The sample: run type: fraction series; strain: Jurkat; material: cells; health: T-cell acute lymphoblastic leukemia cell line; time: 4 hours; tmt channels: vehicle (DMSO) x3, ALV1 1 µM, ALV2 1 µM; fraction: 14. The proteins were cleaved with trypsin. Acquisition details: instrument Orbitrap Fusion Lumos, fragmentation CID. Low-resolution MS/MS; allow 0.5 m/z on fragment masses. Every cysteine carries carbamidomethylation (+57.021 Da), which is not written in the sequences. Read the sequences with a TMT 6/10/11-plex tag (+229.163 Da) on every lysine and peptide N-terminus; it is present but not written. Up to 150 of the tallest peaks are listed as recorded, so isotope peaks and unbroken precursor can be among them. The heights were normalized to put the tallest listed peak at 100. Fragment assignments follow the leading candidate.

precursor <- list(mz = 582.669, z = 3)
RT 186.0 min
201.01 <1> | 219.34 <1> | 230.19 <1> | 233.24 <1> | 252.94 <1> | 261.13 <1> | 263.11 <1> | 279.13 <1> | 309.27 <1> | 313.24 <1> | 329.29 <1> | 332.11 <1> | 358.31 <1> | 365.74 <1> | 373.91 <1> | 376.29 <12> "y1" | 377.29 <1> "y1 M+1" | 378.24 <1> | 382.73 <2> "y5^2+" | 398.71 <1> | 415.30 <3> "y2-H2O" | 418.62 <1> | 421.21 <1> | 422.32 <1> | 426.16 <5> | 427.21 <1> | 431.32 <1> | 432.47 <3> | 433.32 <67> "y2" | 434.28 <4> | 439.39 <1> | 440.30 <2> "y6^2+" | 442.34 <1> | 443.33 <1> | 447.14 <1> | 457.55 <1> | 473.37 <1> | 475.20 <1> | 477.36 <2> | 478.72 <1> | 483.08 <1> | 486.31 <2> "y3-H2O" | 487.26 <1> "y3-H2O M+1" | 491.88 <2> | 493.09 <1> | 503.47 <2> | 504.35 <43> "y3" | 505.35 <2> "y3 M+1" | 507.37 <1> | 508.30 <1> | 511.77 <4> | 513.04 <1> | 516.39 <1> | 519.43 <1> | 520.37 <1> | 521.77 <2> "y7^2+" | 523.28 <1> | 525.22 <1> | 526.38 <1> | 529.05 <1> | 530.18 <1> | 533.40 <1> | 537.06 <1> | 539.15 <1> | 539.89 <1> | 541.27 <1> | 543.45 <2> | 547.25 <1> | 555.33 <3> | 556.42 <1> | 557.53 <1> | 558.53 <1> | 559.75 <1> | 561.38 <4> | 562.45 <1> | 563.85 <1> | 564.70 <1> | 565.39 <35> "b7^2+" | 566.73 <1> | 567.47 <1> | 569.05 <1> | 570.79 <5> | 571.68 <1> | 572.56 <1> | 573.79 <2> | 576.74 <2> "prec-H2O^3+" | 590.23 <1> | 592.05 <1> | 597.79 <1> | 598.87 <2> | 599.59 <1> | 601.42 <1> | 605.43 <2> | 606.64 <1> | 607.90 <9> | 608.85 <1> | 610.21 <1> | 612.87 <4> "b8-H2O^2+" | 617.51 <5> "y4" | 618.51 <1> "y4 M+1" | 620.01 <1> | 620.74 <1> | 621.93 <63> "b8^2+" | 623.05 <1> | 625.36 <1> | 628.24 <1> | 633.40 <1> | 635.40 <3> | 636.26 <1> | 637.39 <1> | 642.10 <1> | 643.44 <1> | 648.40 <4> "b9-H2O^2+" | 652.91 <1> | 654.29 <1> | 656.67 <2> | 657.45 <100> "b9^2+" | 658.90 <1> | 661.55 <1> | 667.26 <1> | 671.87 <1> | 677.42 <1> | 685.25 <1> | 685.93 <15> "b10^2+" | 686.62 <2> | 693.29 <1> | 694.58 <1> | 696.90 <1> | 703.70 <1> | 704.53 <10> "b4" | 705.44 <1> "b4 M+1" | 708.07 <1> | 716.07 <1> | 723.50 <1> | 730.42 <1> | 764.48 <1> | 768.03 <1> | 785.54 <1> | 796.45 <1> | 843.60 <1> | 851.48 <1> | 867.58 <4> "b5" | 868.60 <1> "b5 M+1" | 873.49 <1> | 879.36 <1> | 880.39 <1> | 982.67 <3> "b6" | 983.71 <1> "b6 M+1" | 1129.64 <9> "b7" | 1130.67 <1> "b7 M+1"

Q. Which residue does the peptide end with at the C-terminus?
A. K (lysine).

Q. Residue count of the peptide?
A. The peptide has 11 residues.

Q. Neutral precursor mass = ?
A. Computed: 1744.985 Da. Method: (m/z − 1.00728) × 3.

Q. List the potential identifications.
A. VLYVYDM(ox)LAGK (prob. 99%)

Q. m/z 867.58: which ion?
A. At m/z 867.58 the ion is b5, which denotes the first 5 residues (VLYVY), charge 1+.

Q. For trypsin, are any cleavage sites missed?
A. None were missed.

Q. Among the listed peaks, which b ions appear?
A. b4, b5, b6, b7, b8, b9 and b10.

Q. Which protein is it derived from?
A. U3 small nucleolar RNA-associated protein 18 homolog (UTP18, Q9Y5J1), residues 319 to 329.